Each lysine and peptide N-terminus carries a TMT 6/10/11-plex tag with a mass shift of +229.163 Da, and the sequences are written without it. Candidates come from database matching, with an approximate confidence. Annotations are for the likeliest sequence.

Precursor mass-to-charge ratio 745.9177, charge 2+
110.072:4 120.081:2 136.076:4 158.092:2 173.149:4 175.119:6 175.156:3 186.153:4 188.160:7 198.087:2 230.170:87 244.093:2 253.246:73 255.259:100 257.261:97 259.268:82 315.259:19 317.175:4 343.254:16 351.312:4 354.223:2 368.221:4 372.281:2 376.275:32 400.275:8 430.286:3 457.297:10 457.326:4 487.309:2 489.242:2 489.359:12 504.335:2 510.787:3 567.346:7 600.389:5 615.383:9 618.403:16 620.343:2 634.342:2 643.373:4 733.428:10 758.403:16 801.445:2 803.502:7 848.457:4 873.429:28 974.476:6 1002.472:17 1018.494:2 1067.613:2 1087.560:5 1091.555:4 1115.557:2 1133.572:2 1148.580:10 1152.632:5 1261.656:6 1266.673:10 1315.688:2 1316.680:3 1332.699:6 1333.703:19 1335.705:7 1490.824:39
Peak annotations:
y1 376.28
y2 489.36
y3 618.40
y4 733.43
y5 848.46
y7 1091.56
y8 1148.58
b1 343.25
b2 400.28
b3 457.30
b4 643.37
b5 758.40
b6 873.43
b7 1002.47
b8 1115.56
y3-H2O 600.39
a1 315.26
a2 372.28
a4 615.38
a7 974.48
a8 1087.56
parent 1490.82
tag ion 230.17
Proposed sequence: LGGWDDEIK
Probability: 99%
Elemental formula: C62[13C]8H109N13[15N]2O20; Source protein: Low-temperature-induced 65 kDa protein (KIW84_012911, A0A9D5BIT4); Location: 987-995; Protein's organism: Pisum sativum; Observed mass: 1489.821 Da

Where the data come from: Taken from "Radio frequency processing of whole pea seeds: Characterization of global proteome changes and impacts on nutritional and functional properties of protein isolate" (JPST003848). The origin of the sample is Lathyrus oleraceus subsp. oleraceus. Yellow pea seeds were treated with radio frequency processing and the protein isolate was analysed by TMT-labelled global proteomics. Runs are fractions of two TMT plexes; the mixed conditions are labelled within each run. Conditions of this sample: material: seed protein isolate. The proteins were cleaved with trypsin. Data acquired on Q Exactive.